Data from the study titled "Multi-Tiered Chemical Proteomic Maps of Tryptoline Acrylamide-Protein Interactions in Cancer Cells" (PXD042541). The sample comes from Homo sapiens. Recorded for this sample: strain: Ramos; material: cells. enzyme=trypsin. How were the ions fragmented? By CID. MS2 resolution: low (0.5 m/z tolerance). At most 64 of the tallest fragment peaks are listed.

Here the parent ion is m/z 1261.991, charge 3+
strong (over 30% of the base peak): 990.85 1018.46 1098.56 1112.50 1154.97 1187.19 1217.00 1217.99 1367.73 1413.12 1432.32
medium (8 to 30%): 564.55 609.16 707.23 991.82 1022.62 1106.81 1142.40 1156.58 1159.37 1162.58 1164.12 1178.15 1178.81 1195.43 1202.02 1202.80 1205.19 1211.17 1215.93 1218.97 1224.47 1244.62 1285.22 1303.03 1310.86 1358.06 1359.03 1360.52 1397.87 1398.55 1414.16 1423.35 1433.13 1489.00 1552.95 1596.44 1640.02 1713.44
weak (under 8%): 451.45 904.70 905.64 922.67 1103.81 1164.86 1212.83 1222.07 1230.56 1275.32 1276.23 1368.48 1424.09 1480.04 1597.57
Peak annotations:
1217.00  y8
1098.56  y16 2+
1018.46  y15 2+
990.85  y6
1413.12  y10
1217.99  y8 iso1
1367.73  y21 2+
1154.97  y17 2+
1195.43  y29 3+
1414.16  y10 iso1
609.16  y8 2+
1224.47  y30 3+
991.82  y6 iso1
564.55  y2
1397.87  b25 2+
707.23  y10 2+
922.67  b9
451.45  y1
904.70  b9-H2O
ID: NSGTFSSQIENTPILC[Carbamidomethyl]PFHLQPVPEPETVLK[TMTpro]
Confidence: very likely
Molecular formula: C164[13C]7H268N40[15N]2O52S | Cleavages seen: 12 of 30 | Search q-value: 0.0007 | Stretches of unproven order: G3-I9, N11-I14, P17-Q21, P22-V23, P24-E25, P26-V29